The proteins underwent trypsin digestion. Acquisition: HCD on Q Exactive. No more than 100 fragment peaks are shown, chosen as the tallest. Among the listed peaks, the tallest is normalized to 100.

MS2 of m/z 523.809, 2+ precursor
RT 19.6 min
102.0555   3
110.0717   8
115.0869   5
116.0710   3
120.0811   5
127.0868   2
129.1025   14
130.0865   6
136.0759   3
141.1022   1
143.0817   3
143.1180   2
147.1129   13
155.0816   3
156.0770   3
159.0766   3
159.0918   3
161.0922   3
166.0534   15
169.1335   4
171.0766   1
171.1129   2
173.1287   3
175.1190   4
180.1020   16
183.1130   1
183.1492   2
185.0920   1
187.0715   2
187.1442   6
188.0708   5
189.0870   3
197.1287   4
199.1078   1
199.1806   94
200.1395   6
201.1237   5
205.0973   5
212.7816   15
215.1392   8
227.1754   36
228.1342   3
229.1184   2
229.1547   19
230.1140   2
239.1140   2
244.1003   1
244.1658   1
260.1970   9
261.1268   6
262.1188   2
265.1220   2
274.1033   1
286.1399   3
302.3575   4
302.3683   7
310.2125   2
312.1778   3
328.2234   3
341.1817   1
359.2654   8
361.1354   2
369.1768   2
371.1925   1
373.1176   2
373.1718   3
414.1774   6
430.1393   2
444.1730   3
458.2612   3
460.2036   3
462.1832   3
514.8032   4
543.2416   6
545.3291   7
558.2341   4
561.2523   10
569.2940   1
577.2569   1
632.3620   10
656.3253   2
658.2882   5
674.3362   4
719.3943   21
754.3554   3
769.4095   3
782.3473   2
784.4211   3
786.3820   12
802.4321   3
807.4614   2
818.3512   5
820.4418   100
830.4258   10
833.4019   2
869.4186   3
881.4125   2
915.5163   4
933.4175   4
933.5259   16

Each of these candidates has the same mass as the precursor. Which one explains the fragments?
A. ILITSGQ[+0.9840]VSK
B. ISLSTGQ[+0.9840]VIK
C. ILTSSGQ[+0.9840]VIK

ILTSSGQ[+0.9840]VIK, option C. Per candidate, the matched b and y ions number 4 for A, 6 for B and 10 for C.

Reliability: confident, 98%
Peak labels:
* 147.1129 = y1
* 260.1970 = y2
* 359.2654 = y3
* 545.3291 = y5
* 632.3620 = y6
* 719.3943 = y7
* 820.4418 = y8
* 933.5259 = y9
* 227.1754 = b2
* 328.2234 = b3
* 129.1025 = y1-H2O
* 130.0865 = y1-NH3
* 802.4321 = y8-H2O
* 915.5163 = y9-H2O
* 458.2612 = y9-H2O++
* 310.2125 = b3-H2O
* 769.4095 = b8-H2O
* 199.1806 = a2
* 514.8032 = prec-H2O++
* 159.0766 = int GQ[+0.9840]-CO
* 161.0922 = int TS-CO
* 171.0766 = int TS-H2O
* 187.0715 = int GQ[+0.9840]
* 187.1442 = int LT-CO
* 189.0870 = int TS
* 197.1287 = int LT-H2O
* 201.1237 = int Q[+0.9840]V-CO
* 215.1392 = int LT
* 229.1184 = int Q[+0.9840]V
* 274.1033 = int SGQ[+0.9840]
* 286.1399 = int GQ[+0.9840]V
* 361.1354 = int SSGQ[+0.9840]
* 373.1718 = int SGQ[+0.9840]V